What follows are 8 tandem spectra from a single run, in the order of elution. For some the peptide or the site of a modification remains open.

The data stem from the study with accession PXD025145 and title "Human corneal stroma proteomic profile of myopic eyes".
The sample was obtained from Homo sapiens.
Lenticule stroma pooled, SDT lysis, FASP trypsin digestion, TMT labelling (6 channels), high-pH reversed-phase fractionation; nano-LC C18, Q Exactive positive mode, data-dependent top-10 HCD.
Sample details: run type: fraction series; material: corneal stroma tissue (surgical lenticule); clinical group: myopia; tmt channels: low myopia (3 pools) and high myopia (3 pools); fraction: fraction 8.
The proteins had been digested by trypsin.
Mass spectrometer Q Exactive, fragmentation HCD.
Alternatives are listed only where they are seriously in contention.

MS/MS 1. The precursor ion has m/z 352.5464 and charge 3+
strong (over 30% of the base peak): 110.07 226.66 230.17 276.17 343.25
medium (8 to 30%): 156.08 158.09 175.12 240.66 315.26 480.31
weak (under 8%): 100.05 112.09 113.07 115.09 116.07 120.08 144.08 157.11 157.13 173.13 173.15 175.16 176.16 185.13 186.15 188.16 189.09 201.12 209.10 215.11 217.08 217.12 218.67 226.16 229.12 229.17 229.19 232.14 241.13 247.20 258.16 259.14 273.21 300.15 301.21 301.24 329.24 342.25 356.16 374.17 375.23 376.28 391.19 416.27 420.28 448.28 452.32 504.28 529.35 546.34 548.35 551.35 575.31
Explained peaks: y1 175.12 | y2 276.17 | y3 391.19 | y4 504.28 | y5 575.31 | b1 343.25 | b2 480.31 | b2^2+ 240.66 | b3 551.35 | y1-H2O 157.11 | y1-NH3 158.09 | y2-H2O 258.16 | y2-NH3 259.14 | y3-NH3 374.17 | a1 315.26 | a2 452.32 | int. AL-CO 157.13 | int. AL 185.13 | int. DT-CO 189.09 | int. LD-CO 201.12 | int. HA 209.10 | int. DT 217.08 | int. LD 229.12 | int. ALD 300.15 | immonium H 110.07 | immonium R-NH3 112.09 | intact tag 230.17
Ranked matches:
* (tmt)-LHALDTR picked at isotope +1 | 0.99
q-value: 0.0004; Protein match: C-type lectin domain family 11 member A (CLEC11A, Q9Y240); Observed mass: 1054.617 Da (M+1 peak); Order not shown by the fragments: none

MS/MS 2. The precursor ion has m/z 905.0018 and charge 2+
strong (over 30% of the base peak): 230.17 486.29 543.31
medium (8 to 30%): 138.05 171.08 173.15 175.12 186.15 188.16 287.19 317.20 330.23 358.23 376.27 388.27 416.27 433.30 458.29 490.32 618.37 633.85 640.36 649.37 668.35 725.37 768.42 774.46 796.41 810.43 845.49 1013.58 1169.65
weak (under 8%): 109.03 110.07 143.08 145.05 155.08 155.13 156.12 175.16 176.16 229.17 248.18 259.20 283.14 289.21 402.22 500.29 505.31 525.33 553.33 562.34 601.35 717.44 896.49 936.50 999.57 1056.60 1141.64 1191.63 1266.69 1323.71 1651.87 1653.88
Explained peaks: y1 376.27 | y2 505.31 | y3 562.34 | y4 649.37 | y6 845.49 | y8 1013.58 | y10 1141.64 | b1 317.20 | b2 416.27 | b3 553.33 | b4 668.35 | b5 725.37 | b6 796.41 | a1 289.21 | a2 388.27 | a3 525.33 | a4 640.36 | a6 768.42 | prec-NH3^2+ 896.49 | immonium H 110.07 | intact tag 230.17
Ranked matches:
* (tmt)-SVHN(deam)GAPAPVSGEK(tmt) | 0.99
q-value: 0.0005; Protein match: Collagen alpha-3(VI) chain (COL6A3, P12111); Observed mass: 1807.989 Da; Order not shown by the fragments: P7-A8, P9-V10

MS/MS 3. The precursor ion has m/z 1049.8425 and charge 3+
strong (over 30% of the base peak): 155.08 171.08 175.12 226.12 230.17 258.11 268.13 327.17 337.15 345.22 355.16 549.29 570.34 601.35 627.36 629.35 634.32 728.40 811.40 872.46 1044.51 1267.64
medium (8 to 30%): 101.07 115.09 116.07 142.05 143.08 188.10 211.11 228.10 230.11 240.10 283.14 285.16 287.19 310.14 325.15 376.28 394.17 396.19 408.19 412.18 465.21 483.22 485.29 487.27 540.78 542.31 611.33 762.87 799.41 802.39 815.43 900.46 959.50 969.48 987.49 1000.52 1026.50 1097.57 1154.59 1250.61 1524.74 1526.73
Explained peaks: y1 175.12 | y3 345.22 | y5 570.34 | y6 627.36 | y7 728.40 | y8 815.43 | y9 872.46 | y10 1000.52 | y11 1097.57 | y11^2+ 549.29 | y12 1154.59 | y13 1267.64 | y13^2+ 634.32 | y16 1524.74 | y16^2+ 762.87 | y17^2+ 811.40 | b1 287.19 | b3 485.29 | b4 542.31 | b5 629.35 | b7 799.41 | b8 900.46 | b9 987.49 | b10 1044.51 | b16 1526.73 | y11-NH3^2+ 540.78 | y13-NH3 1250.61 | y17-H2O^2+ 802.39 | b5-H2O 611.33 | b9-H2O 969.48 | b10-H2O 1026.50 | a5 601.35 | a9 959.50 | int. P(ox)G-CO 143.08 | int. GP 155.08 | int. P(ox)G 171.08 | int. PP(ox) 211.11 | int. PQ 226.12 | int. GSP(ox)-H2O 240.10 | int. GSP(ox) 258.11 | int. GPP(ox) 268.13 | int. GPQ 283.14 | int. GPP(ox)G 325.15 | int. SGPP(ox) 355.16 | int. P(ox)GPQ 396.19 | int. PP(ox)GSAG 483.22 | immonium Q 101.07 | intact tag 230.17
Ranked matches:
* (tmt)-GPTGSP(ox)GTSGPP(ox)GSAGPP(ox)GSP(ox)GPQGSTGPQGIR | 0.70
Observed mass: 3146.506 Da

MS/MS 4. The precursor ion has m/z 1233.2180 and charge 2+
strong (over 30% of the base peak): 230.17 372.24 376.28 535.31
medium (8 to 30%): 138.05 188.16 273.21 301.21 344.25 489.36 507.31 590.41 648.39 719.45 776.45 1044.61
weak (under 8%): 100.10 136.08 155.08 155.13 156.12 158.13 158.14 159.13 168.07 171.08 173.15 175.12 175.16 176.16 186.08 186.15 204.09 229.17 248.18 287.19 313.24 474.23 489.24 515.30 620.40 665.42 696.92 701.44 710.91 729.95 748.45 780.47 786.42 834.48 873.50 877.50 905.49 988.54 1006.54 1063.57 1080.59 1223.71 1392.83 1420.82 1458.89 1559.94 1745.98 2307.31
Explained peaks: y1 376.28 | y2 489.36 | y3 590.41 | y4 719.45 | y5 834.48 | y7 1044.61 | y8^2+ 701.44 | y9 1458.89 | y9^2+ 729.95 | y10 1559.94 | y10^2+ 780.47 | b1 301.21 | b2 372.24 | b3 535.31 | b4 648.39 | b5 776.45 | b6 905.49 | b7 1006.54 | b8 1063.57 | b9 1420.82 | b9^2+ 710.91 | b12 1745.98 | b12^2+ 873.50 | b14^2+ 988.54 | a1 273.21 | a2 344.25 | a3 507.31 | a4 620.40 | a5 748.45 | a6 877.50 | a9 1392.83 | prec-H2O^2+ 1223.71 | immonium Y 136.08 | intact tag 230.17
Ranked matches:
* (tmt)-AAYLQETGK(tmt)PLDETLK(tmt) picked at isotope +1 | 0.99
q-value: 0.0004; Protein match: Annexin A1 (ANXA1, P04083); Observed mass: 2464.421 Da (M+1 peak); Order not shown by the fragments: P10-L11

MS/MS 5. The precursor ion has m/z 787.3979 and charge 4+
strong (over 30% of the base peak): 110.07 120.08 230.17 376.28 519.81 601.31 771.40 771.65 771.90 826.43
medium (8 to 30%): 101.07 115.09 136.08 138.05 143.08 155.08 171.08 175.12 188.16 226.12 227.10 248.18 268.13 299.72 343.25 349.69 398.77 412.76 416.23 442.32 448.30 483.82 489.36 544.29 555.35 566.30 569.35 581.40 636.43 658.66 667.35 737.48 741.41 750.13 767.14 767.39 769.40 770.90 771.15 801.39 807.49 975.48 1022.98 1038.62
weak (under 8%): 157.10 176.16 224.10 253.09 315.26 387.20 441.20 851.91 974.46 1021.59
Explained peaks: y1 376.28 | y2 489.36 | y3 636.43 | y4 737.48 | y7^2+ 566.30 | y11^2+ 801.39 | y12^2+ 851.91 | b1 343.25 | b2 442.32 | b3^2+ 299.72 | b5^2+ 412.76 | b7 1038.62 | b7^2+ 519.81 | b8^2+ 569.35 | b3-NH3 581.40 | b5-NH3 807.49 | b7-NH3 1021.59 | a1 315.26 | prec-CH4SO^4+ 771.40 | int. PEVD 441.20 | immonium H 110.07 | immonium F 120.08 | intact tag 230.17 | prec-CH4SO^4+ isotope 771.65 | prec-CH4SO^4+ 2nd isotope 771.90
Ranked matches:
* (tmt)-LVRPEVDVM(ox)C(cam)TAFHDNEETFLK(tmt) + a sodium ion in place of a proton (+21.982 Da) (site open) | 0.90
Protein match: Albumin (ALB, P02768); Observed mass: 3145.562 Da

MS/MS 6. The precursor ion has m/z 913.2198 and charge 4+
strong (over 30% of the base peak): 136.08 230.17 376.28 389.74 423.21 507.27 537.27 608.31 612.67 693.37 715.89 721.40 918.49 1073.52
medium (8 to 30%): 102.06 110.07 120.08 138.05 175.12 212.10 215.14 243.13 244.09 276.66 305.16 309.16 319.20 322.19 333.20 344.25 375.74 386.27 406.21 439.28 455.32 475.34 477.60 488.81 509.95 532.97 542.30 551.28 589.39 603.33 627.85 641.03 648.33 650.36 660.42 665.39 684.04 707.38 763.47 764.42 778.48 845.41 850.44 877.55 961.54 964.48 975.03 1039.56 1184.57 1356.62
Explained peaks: y1 175.12 | y2 322.19 | y4 507.27 | y5 608.31 | y6 721.40 | y7 850.44 | y8 964.48 | y10 1184.57 | y12 1356.62 | b1 386.27 | b5 845.41 | b5^2+ 423.21 | b7 1073.52 | b7^2+ 537.27 | b8^2+ 715.89 | b8^3+ 477.60 | b9^2+ 764.42 | b9^3+ 509.95 | b10^3+ 542.30 | b12^2+ 918.49 | b12^3+ 612.67 | b13^2+ 975.03 | b13^3+ 650.36 | b14^2+ 1039.56 | b14^3+ 693.37 | y2-NH3 305.16 | b8-NH3^2+ 707.38 | int. PN 212.10 | int. LT 215.14 | int. IE 243.13 | int. NE 244.09 | int. PPN 309.16 | int. PPPN 406.21 | int. K(tmt)P 455.32 | int. PPNIE 551.28 | int. PPPNIE 648.33 | immonium E 102.06 | immonium F 120.08 | immonium Y 136.08 | intact tag 230.17
Ranked matches:
* (tmt)-RPSC(cam)DIDK(tmt)PPPNIELTGN(deam)GYNELTGQFR picked at isotope +2 | 0.90
Protein match: Complement component C7 (C7, P10643); Observed mass: 3648.850 Da (M+2 peak); Order not shown by the fragments: P2-D5, I6-D7, P11-N12, L15-T16, G17-N18, G19-Y20, G25-Q26

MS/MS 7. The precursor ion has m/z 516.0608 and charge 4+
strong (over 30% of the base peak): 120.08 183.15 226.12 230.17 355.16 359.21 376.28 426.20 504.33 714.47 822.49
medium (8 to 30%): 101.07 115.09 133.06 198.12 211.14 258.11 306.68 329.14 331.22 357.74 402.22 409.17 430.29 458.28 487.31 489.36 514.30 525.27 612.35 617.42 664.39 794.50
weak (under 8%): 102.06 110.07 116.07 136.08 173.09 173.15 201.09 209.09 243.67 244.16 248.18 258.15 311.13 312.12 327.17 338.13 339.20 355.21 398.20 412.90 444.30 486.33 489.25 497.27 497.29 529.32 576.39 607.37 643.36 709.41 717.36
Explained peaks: y1 376.28 | y2 504.33 | y3 617.42 | y4 714.47 | y4^2+ 357.74 | b1 359.21 | b2 458.28 | b4 612.35 | b5 709.41 | b6 822.49 | y2-H2O 486.33 | y2-NH3^2+ 244.16 | b3-H2O 497.29 | a1 331.22 | a2 430.29 | a3 487.31 | a6 794.50 | int. QEA-H2O 311.13 | int. QEA 329.14 | int. LPQ 339.20 | int. PQE 355.16 | int. PQEA 426.20 | int. PQEAV 525.27 | immonium Q 101.07 | immonium E 102.06 | intact tag 230.17
Ranked matches:
* (tmt)-EVGPPLPQEAVPLQK(tmt) picked at isotope +1 | 0.99
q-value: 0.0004; Protein match: Extracellular matrix protein 1 (ECM1, Q16610); Observed mass: 2060.214 Da (M+1 peak); Order not shown by the fragments: G3-P4, P7-V11

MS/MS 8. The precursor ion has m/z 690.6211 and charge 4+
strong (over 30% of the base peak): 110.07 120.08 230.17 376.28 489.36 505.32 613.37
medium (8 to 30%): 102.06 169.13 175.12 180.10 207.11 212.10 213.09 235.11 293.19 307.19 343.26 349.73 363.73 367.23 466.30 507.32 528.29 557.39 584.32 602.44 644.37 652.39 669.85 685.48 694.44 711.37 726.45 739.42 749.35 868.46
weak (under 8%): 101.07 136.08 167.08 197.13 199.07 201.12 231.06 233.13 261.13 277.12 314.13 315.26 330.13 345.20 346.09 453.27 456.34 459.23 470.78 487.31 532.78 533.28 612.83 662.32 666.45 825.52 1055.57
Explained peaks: y1 376.28 | y2 489.36 | y3 602.44 | b1 343.26 | b2 456.34 | b3 557.39 | b4 694.44 | b6^2+ 453.27 | b8^2+ 584.32 | b9^2+ 612.83 | b10^2+ 669.85 | y4-CH4SO 685.48 | b11-H2O^2+ 711.37 | a1 315.26 | a4 666.45 | int. PN 212.10 | int. DN(deam) 231.06 | int. IM(ox)-CO 233.13 | int. IM(ox) 261.13 | int. DN(deam)D 346.09 | immonium H 110.07 | immonium F 120.08 | intact tag 230.17
Ranked matches:
* (tmt)-IITHPNFN(deam)GNTLDN(deam)DIM(ox)LIK(tmt) | 0.80
* (tmt)-IITHPNFN(deam)GN(deam)TLDNDIM(ox)LIK(tmt) | 0.10
The fragments leave the site open.
Protein match: Trypsin (P00761); Observed mass: 2758.455 Da